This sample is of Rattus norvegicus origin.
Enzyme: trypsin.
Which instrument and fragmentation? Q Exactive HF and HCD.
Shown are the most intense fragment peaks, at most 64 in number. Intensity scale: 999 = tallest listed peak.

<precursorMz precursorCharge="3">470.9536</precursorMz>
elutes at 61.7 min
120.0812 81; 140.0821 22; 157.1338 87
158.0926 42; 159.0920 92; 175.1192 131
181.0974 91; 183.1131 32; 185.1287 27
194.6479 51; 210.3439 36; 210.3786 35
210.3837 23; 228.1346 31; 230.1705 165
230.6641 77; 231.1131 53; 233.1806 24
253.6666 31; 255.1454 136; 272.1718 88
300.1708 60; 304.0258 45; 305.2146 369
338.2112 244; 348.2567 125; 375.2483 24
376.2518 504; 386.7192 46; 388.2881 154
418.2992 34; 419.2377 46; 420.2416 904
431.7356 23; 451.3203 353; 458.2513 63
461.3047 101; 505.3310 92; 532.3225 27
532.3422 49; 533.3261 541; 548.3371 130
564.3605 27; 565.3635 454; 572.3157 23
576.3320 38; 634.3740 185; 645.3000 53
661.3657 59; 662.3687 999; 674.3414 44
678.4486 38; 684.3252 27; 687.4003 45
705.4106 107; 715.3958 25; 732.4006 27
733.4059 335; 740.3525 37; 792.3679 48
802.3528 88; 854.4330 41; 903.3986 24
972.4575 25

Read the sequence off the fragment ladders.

The precursor m/z of 470.9536 at charge 3+ translates to a neutral mass of 1409.839 Da.

We read the y series from the C-terminus, starting from water plus a proton (19.018):
y1 451.3203: +432.3025 = K(+304.21)
y2 565.3635: +114.0432 = N
y3 678.4486: +113.0851 = L/I
What remains between the final y ion and the whole peptide (MH+)? 732.40 = an unread stretch

Reading from the N-terminal end, the b series starts at a proton (1.007):
b1 420.2416: +419.2343 = D with the terminal +304.21
b2 533.3261: +113.0845 = L/I
b3 662.3687: +129.0426 = E
b4 733.4059: +71.0372 = A
MH+ less water exceeds the last b ion by 659.43, corresponding to an unread stretch

The match is [+304.2071]-DIEALNK[+304.2071] (calculated mass 1409.838 Da). Telling L from I takes more than these masses.

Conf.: secure, 98%
Interpreted peaks:
y1 451.32
y2 565.36
y3 678.45
y4^2 375.25
b1 420.24
b2 533.33
b3 662.37
b4 733.41
y2-17 548.34
b4-18 715.40
a2 505.33
a3 634.37
a4 705.41
internal AL-28 157.13
internal AL 185.13
internal LN 228.13
intact tag 305.21